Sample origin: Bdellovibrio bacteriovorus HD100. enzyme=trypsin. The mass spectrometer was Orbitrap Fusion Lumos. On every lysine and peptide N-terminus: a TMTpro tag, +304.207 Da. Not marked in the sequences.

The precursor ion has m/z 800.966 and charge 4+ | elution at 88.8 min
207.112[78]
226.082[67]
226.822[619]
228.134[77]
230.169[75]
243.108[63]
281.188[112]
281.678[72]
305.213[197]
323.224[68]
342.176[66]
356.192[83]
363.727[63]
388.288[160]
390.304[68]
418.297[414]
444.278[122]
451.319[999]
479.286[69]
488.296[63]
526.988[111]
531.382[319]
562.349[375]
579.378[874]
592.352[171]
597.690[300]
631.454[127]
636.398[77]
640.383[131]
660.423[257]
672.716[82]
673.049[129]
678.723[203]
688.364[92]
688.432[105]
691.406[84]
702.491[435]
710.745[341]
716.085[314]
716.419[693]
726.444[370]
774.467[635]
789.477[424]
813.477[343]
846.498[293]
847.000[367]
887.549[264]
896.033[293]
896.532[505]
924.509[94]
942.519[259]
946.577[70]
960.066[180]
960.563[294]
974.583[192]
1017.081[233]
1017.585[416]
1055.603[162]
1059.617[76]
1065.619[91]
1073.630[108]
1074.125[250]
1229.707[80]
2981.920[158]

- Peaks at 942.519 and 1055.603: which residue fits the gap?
  Observed 113.084, residue mass 113.084, matched to leucine or isoleucine (L/I).

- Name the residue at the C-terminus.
  K = lysine.

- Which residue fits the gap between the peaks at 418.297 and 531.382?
  Subtraction gives 113.085, which matches the residue mass of leucine or isoleucine (L/I) (113.084).

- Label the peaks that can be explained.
  228.13 -> NL internal, 243.11 -> QN internal, 281.68 -> y_2-NH3++, 305.21 -> whole tag, 342.18 -> NVQ internal, 356.19 -> QNL internal, 363.73 -> y_3++, 390.30 -> a_1, 418.30 -> b_1, 451.32 -> y_1, 531.38 -> b_2, 562.35 -> y_2-NH3, 579.38 -> y_2, 660.42 -> b_3, 691.41 -> SGNK internal, 726.44 -> y_3, 774.47 -> b_4, 789.48 -> b_9++, 813.48 -> y_4, 846.50 -> b_10++, 847.00 -> b_10++ 13C, 887.55 -> b_5, 896.03 -> b_11++, 896.53 -> b_11++ 13C, 924.51 -> y_5-H2O, 942.52 -> y_5, 960.07 -> b_12++, 960.56 -> b_12++ 13C, 974.58 -> b_6, 1017.08 -> b_13++, 1017.59 -> b_13++ 13C, 1055.60 -> y_6, 1073.63 -> b_14++, 1074.13 -> b_14++ 13C

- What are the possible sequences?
  1. ILENLSGNKNVQNLLESFQK, probability 0.99

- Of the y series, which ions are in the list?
  y1, y2, y3, y4, y5 and y6.

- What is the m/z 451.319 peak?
  What appears at m/z 451.319 is y_1, namely the last residue (K), charge 1+.

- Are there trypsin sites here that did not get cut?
  1, after K9.

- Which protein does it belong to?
  Putative actin-binding protein (Bd0697, Q6MPZ1), residues 22 to 41.